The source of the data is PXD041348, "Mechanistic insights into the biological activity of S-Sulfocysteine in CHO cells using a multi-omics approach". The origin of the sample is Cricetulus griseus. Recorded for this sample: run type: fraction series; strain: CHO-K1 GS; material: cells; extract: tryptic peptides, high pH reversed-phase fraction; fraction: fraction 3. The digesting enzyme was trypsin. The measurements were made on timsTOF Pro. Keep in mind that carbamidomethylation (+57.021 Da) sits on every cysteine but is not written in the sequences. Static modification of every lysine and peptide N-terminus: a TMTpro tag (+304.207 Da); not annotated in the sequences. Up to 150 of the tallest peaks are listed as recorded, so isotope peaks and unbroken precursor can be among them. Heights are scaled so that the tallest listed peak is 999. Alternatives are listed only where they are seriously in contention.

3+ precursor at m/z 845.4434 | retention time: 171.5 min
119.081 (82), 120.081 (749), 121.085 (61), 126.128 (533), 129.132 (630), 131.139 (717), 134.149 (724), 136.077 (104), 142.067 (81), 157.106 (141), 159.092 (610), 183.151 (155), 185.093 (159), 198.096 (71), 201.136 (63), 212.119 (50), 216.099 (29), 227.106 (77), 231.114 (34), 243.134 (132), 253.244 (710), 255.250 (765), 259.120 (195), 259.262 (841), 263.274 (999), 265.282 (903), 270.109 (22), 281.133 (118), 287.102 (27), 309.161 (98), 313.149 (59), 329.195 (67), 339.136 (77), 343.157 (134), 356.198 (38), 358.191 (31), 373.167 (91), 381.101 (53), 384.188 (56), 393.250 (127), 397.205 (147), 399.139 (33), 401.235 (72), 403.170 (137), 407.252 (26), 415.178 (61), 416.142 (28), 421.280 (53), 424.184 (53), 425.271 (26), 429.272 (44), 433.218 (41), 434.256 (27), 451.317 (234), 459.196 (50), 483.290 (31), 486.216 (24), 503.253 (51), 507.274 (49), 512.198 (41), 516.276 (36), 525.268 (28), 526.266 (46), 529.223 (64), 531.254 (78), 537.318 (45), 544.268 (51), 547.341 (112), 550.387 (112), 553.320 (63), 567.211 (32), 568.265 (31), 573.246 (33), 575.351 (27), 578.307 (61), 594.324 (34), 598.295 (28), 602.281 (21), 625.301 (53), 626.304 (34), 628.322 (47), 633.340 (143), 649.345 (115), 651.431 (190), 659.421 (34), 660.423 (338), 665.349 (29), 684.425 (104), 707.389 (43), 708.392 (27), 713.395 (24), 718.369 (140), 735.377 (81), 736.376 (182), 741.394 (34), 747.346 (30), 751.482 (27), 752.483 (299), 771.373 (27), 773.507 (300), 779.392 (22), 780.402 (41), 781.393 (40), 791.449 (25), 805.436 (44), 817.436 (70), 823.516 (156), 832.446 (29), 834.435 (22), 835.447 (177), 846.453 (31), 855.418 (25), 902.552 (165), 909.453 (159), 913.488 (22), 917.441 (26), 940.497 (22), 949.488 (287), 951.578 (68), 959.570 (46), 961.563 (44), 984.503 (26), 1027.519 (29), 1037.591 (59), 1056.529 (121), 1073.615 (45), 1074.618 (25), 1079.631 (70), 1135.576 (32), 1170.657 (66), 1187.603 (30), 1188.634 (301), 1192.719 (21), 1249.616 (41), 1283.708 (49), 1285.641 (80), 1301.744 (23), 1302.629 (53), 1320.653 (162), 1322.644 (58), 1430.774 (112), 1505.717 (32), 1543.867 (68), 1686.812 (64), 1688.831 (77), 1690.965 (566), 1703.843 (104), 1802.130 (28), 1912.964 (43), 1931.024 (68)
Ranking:
* SDAASVNWNAPSQAFPLITQL: 99%
Modifications: only the fixed ones
Chemical formula: C108[13C]7H177N27[15N]2O35
Explained intensity: 32%
Bonds covered: 12 of 20
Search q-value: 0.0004
Precursor neutral mass: 2533.308 Da
Peptide ends: one end was not made by the enzyme
Order not shown by the fragments: S1-D2, P11-Q13, P16-L21
Fragment annotation: y6+ = 684.425, y8+ = 902.552, b2+ = 507.274, b3+ = 578.307, b4+ = 649.345, b5+ = 736.376, b6+ = 835.447, b7+ = 949.488, b8+ = 1135.576, b9+ = 1249.616, b10+ = 1320.653, b14+ = 1703.843, y2-NH3+ = 243.134, b5-H2O+ = 718.369, b6-H2O+ = 817.436, b10-H2O+ = 1302.629, b14-NH3+ = 1686.812, int(PSQ) = 313.149, int(APSQ) = 384.188, int(PSQAF) = 531.254, imm. F = 120.081, imm. W = 159.092, reporter = 126.128, reporter = 129.132, reporter = 131.139, reporter = 134.149, imm. F isotope = 121.085